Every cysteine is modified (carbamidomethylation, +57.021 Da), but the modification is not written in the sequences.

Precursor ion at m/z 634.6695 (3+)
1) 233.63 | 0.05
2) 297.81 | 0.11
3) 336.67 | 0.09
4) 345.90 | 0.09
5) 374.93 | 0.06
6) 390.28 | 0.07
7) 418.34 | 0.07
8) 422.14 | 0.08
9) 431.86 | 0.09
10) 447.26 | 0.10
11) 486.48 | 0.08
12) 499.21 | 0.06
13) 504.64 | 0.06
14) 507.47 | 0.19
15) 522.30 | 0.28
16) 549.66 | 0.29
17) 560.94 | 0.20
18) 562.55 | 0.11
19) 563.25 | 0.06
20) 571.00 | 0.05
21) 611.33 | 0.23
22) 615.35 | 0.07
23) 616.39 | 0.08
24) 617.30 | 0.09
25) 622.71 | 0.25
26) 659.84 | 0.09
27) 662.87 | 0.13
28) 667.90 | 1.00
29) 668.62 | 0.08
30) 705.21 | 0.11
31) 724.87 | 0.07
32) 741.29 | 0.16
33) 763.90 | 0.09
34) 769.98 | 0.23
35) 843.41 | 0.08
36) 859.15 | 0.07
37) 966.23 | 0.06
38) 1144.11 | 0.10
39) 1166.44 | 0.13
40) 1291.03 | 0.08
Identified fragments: 297.81: y5^2; 336.67: y9^3; 418.34: y7^2; 422.14: y3-H2O; 504.64: y9^2; 560.94: y10^2; 611.33: y11^2; 667.90: y12^2; 741.29: y13^2; 769.98: y14^2; 843.41: y15^2
Rank 1: ESFGFLTLGDLKPGQHR, secure, 99%
Mods: none; Precursor error: +3.7 ppm; Bonds covered: 9 of 16; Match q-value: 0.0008; Source protein: Pseudouridine synthase (C8U37_10762, A0A2T5ILJ4); Residues: 206-222; Neutral mass: 1900.987 Da

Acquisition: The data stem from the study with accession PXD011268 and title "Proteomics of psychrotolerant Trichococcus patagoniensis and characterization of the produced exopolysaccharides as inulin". The sample originates from Trichococcus patagoniensis. Conditions of this sample: strain: DSM 18806T; material: cells; treatment: growth at 30 °C; extract: French press lysate, in-gel tryptic digest; fraction: gel slice c. Digested with trypsin. Recorded with CID fragmentation (instrument: LTQ Orbitrap). Fragment m/z values are accurate only to about 0.5.